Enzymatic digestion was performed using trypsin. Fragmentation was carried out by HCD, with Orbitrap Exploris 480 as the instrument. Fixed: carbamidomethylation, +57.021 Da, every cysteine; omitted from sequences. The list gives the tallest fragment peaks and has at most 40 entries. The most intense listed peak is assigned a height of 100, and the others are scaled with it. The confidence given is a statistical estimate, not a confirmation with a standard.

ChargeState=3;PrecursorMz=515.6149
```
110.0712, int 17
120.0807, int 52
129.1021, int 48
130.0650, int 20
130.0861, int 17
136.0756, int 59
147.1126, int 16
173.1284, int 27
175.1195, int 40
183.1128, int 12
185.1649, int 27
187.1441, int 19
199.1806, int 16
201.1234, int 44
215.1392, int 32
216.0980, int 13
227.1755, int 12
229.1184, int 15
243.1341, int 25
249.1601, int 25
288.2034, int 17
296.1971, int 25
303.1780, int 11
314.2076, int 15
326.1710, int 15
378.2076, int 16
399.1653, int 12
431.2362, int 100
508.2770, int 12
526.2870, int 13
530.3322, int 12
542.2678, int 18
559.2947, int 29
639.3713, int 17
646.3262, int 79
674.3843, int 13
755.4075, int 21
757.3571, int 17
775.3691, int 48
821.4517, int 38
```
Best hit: LSLLETLESQGAQR
Assignment confidence: 99%
Monoisotopic mass: 1543.8206 Da | Precursor error: +1.5 ppm | Explained intensity: 56% | Precursor neutral mass: 1543.823 Da | Residues the ladder does not order: L1-S2, L4-L7, G11-A12
Labelled peaks: {"a_2+": 173.1284, "y_1+": 175.1195, "b_2-H2O+": 183.1128, "internal-TL-CO": 187.1441, "internal-LL-CO": 199.1806, "b_2+": 201.1234, "internal-TL": 215.1392, "internal-SQ": 216.0980, "internal-LL": 227.1755, "internal-LE": 243.1341, "b_3-H2O+": 296.1971, "y_2+": 303.1780, "b_3+": 314.2076, "y_4+": 431.2362, "y_5-NH3+": 542.2678, "y_5+": 559.2947, "b_6-H2O+": 639.3713, "y_6+": 646.3262, "y_7-H2O+": 757.3571, "y_7+": 775.3691}